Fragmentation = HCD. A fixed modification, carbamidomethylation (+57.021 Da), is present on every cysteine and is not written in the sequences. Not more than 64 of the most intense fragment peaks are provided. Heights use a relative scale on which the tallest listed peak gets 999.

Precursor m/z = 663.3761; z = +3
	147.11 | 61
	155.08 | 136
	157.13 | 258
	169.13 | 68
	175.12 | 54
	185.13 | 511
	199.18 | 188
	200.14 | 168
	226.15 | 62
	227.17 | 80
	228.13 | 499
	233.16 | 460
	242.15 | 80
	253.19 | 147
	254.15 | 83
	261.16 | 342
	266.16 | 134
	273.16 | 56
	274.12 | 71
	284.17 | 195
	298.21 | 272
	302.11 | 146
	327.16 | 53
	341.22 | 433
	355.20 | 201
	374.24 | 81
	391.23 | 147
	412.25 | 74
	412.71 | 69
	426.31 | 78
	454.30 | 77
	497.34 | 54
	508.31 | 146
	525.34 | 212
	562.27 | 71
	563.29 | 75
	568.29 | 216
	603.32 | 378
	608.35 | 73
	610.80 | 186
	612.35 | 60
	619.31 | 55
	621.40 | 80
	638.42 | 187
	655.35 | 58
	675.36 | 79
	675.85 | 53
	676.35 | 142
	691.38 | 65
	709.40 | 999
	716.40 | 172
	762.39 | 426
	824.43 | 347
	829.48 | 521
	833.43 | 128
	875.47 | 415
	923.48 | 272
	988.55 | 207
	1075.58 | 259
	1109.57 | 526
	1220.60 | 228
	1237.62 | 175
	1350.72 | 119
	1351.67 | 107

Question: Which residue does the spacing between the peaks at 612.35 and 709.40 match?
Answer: The gap amounts to 97.05; the matching residue is proline (P) at residue mass 97.05.

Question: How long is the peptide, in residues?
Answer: Length: 18 residues.

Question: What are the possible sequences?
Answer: {"IAILNIIQGEVDPTQVHK": 0.99}

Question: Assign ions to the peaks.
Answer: y1 (147.11) | y2 (284.17) | y5 (612.35) | y6 (709.40) | y6++ (355.20) | y7 (824.43) | y7++ (412.71) | y8 (923.48) | y10 (1109.57) | y11 (1237.62) | y11++ (619.31) | y12 (1350.72) | y12++ (675.85) | b2 (185.13) | b3 (298.21) | b5 (525.34) | b6 (638.42) | y2-H2O (266.16) | y6-H2O (691.38) | y11-NH3 (1220.60) | y11-NH3++ (610.80) | b5-NH3 (508.31) | b6-NH3 (621.40) | a2 (157.13) | a5 (497.34) | int(IL-CO) (199.18) | int(LN-CO) (200.14) | int(IL) (227.17) | int(LN) (228.13) | int(IQ) (242.15) | int(PTQ) (327.16) | int(ILN) (341.22) | int(AILN) (412.25) | int(ILNI) (454.30)

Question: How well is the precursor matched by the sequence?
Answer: The calculated m/z equals 663.3774; accordingly, the error equals -1.9 ppm.

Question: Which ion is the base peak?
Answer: m/z 709.40: y6, the last 6 residues (PTQVHK), charge 1+.